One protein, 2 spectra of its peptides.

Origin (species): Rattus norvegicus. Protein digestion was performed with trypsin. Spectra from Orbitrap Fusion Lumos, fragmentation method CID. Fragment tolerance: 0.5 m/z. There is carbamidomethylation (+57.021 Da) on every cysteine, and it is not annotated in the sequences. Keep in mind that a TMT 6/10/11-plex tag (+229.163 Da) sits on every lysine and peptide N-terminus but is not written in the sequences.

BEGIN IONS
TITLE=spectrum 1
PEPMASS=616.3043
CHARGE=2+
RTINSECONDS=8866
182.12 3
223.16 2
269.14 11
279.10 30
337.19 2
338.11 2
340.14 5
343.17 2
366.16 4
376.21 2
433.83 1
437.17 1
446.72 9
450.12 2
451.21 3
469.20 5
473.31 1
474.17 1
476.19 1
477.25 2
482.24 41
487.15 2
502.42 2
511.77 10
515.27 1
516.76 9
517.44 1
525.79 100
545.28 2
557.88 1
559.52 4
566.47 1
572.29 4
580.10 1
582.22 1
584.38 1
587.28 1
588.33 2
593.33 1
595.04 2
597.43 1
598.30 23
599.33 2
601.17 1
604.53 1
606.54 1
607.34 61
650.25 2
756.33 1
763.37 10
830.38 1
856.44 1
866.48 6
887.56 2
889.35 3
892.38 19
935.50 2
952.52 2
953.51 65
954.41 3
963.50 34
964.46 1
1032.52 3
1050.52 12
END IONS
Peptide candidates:
* AGEYLEASY (confidence 0.99)
Ions assigned: {"182.12": "y1", "269.14": "y2", "451.21": "y4-H2O", "607.34": "prec-H2O++", "650.25": "b4", "763.37": "b5", "892.38": "b6", "963.50": "b7", "964.46": "b7 M+1", "1032.52": "b8-H2O", "1050.52": "b8"}

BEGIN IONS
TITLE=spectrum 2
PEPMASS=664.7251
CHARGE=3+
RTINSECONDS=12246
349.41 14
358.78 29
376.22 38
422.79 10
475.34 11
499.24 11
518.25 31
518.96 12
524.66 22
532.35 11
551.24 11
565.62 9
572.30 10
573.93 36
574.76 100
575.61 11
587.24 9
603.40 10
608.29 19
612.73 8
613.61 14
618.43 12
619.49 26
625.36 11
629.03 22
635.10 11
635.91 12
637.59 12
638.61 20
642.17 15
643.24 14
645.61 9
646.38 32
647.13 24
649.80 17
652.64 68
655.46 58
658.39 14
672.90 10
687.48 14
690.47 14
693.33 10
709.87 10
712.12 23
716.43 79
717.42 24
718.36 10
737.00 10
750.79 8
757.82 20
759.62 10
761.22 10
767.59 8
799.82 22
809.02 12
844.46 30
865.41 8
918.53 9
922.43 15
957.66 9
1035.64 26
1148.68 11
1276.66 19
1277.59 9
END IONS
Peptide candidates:
* QFFNVGLIQPGSVK (confidence 0.99)
Ions assigned: {"358.78": "y5++", "376.22": "y1", "422.79": "y6++", "475.34": "y2", "518.25": "b7++", "574.76": "b8++", "619.49": "y4", "687.48": "b10++", "716.43": "y5", "717.42": "y5 M+1", "759.62": "b12++", "809.02": "b13++ or y13-H2O++", "844.46": "y6", "865.41": "b5", "922.43": "b6", "957.66": "y7", "1035.64": "b7", "1148.68": "b8", "1276.66": "b9", "1277.59": "b9 M+1"}

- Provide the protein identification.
  Complement C3 (C3, P01026).